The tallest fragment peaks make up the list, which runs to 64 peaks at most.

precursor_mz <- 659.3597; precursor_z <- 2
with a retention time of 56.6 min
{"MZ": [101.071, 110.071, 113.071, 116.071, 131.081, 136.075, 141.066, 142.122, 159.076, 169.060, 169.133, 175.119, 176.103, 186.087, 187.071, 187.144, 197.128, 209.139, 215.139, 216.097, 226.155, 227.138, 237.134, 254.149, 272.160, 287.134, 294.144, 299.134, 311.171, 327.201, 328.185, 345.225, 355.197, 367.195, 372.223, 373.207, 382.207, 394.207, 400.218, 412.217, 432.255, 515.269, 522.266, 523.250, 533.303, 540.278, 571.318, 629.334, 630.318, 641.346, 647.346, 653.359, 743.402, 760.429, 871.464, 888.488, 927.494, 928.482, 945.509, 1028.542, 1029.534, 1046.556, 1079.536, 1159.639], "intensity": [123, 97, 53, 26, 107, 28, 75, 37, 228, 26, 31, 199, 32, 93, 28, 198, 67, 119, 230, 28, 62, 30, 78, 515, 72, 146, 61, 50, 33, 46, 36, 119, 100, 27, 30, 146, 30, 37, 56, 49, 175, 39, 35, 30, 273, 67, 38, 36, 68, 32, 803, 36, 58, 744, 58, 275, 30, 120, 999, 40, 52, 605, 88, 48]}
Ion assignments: 175.119 = y1 +R, 345.225 = y3 +GL, 432.255 = y4 +S, 533.303 = y5 +T, 647.346 = y6 +N, 760.429 = y7 +L, 888.488 = y8 +Q, 945.509 = y9 +G, 1046.556 = y10 +T, 1159.639 = y11 +L, 159.076 = b2 +GT, 272.160 = b3 +L, 373.207 = b4 +T, 629.334 = y6-H2O, 630.318 = y6-NH3, 743.402 = y7-NH3, 871.464 = y8-NH3, 927.494 = y9-H2O, 928.482 = y9-NH3, 1028.542 = y10-H2O, 1029.534 = y10-NH3, 515.269 = y10-NH3++, 571.318 = y11-H2O++, 141.066 = b2-H2O, 254.149 = b3-H2O, 355.197 = b4-H2O, 412.217 = b5-H2O, 540.278 = b6-H2O, 653.359 = b7-H2O, 131.081 = a2, 186.087 = internal GQ, 187.144 = internal TL-CO, 197.128 = internal TL-H2O, 215.139 = internal TL, 216.097 = internal NT, 287.134 = internal TGQ, 400.218 = internal LTGQ, 101.071 = immonium Q
Candidate: GTLTGQLNTSGLR
Confidence: 0.99
Formula: C54H96N18O20 | Explained intensity: 86% | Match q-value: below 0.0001 | Neutral mass: 1316.705 Da | Order taken from the database: G1-T2, G11-L12

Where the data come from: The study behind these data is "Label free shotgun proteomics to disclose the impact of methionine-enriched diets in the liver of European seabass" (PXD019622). Sample origin: Dicentrarchus labrax. Proteolysis: trypsin. Tandem mass spectra were obtained on Q Exactive.